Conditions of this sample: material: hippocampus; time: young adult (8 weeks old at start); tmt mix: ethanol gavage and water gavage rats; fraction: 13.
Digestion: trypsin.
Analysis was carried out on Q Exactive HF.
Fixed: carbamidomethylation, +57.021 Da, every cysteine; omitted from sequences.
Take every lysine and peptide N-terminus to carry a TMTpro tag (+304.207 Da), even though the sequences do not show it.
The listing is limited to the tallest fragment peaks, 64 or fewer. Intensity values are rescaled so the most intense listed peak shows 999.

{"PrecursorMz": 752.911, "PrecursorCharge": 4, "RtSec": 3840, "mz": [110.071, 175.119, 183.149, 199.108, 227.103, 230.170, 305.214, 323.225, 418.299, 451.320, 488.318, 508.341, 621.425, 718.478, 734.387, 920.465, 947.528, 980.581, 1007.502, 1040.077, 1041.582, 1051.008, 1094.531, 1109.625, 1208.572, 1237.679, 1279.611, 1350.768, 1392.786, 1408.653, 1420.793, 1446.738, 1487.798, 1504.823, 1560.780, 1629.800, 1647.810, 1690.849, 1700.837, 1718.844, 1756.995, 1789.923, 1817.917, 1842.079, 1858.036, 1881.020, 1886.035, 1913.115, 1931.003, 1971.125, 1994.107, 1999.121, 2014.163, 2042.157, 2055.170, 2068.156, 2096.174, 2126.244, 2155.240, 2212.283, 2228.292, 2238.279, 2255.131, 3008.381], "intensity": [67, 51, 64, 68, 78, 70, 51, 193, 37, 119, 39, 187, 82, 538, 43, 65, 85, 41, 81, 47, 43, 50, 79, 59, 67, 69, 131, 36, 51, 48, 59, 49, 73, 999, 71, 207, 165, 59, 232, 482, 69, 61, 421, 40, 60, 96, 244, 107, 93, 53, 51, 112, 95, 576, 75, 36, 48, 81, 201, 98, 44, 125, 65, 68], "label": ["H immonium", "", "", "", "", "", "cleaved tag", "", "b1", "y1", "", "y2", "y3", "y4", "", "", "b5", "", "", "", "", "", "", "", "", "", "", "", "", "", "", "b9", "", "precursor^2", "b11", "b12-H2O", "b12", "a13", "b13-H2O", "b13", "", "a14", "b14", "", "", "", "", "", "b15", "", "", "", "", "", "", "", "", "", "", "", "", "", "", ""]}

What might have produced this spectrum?
LQYTHPLCEGGSAVLTCVPLGK - 99%